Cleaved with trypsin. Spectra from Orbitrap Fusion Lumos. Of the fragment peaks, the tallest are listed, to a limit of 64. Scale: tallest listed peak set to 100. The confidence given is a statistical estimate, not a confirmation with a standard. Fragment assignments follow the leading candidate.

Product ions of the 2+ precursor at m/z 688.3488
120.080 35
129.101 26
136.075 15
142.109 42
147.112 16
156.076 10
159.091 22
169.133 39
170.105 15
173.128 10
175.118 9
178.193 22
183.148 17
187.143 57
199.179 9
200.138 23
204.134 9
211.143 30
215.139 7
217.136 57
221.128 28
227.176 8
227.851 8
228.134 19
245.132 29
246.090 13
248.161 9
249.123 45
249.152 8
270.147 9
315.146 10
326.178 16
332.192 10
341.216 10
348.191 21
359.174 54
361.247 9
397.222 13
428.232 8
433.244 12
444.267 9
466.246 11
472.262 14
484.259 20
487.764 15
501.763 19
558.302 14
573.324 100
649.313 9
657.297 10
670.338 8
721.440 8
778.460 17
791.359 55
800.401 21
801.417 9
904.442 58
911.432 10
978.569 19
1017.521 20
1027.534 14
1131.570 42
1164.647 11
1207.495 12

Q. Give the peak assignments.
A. y1 +K (147.112), y2 +T (248.161), y3 +L (361.247), y5 +PD (573.324), y7 +CD (791.359), y8 +I (904.442), y9 +L (1017.521), y10 +N (1131.570), b2 +IM (245.132), b3 +N (359.174), b4 +L (472.262), y1-H2O (129.101), b6-H2O (670.338), a2 (217.136), a4 (444.267), int NLI (341.216)

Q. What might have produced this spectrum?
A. IMNLICDPDLTK (prob. 99%)

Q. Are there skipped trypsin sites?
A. None present.

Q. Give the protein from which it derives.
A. Retinol dehydrogenase 5 (RDH5, Q92781), residues 252 to 263.

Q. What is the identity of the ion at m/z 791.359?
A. The peak at m/z 791.359 belongs to y7, i.e. the last 7 residues (CDPDLTK), charge 1+.